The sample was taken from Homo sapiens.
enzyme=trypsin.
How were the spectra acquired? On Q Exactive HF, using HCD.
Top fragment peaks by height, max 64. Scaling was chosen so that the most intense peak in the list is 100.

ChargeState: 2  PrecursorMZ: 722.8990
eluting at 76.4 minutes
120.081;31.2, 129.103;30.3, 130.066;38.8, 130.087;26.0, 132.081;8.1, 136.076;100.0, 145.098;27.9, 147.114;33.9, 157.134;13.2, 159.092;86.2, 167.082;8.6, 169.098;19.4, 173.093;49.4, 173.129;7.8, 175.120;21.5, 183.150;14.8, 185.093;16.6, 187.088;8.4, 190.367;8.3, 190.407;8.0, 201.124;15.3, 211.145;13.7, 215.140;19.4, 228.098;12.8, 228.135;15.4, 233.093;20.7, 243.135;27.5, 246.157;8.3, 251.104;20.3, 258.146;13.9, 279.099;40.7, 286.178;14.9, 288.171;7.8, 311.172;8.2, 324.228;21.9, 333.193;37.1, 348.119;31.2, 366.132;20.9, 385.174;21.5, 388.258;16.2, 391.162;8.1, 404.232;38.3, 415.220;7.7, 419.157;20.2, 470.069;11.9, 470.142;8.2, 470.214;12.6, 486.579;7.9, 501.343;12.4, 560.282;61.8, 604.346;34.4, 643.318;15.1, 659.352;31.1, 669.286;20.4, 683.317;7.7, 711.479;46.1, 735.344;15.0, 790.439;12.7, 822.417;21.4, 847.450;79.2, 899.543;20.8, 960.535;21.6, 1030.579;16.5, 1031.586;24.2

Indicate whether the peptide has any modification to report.
No, none to report.

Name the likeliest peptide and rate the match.
TALEMGMPLLLQK [0.99]

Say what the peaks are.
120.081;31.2 n/a, 129.103;30.3 y1-H2O, 130.066;38.8 n/a, 130.087;26.0 y1-NH3, 132.081;8.1 n/a, 136.076;100.0 n/a, 145.098;27.9 a2, 147.114;33.9 y1, 157.134;13.2 n/a, 159.092;86.2 n/a, 167.082;8.6 n/a, 169.098;19.4 n/a, 173.093;49.4 b2, 173.129;7.8 n/a, 175.120;21.5 n/a, 183.150;14.8 n/a, 185.093;16.6 n/a, 187.088;8.4 n/a, 190.367;8.3 n/a, 190.407;8.0 n/a, 201.124;15.3 n/a, 211.145;13.7 n/a, 215.140;19.4 n/a, 228.098;12.8 n/a, 228.135;15.4 n/a, 233.093;20.7 n/a, 243.135;27.5 n/a, 246.157;8.3 n/a, 251.104;20.3 n/a, 258.146;13.9 y2-NH3, 279.099;40.7 n/a, 286.178;14.9 b3, 288.171;7.8 n/a, 311.172;8.2 n/a, 324.228;21.9 n/a, 333.193;37.1 n/a, 348.119;31.2 n/a, 366.132;20.9 n/a, 385.174;21.5 n/a, 388.258;16.2 y3, 391.162;8.1 n/a, 404.232;38.3 n/a, 415.220;7.7 b4, 419.157;20.2 n/a, 470.069;11.9 n/a, 470.142;8.2 n/a, 470.214;12.6 n/a, 486.579;7.9 n/a, 501.343;12.4 y4, 560.282;61.8 n/a, 604.346;34.4 n/a, 643.318;15.1 n/a, 659.352;31.1 n/a, 669.286;20.4 n/a, 683.317;7.7 n/a, 711.479;46.1 y6, 735.344;15.0 n/a, 790.439;12.7 n/a, 822.417;21.4 n/a, 847.450;79.2 n/a, 899.543;20.8 y8, 960.535;21.6 n/a, 1030.579;16.5 y9, 1031.586;24.2 n/a

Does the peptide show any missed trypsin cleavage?
There are none.

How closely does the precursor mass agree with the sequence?
Calculated m/z 722.8987 implies an error of +0.3 ppm.

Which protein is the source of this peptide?
Telomere-associated protein RIF1 (RIF1, Q5UIP0), residues 205 to 217.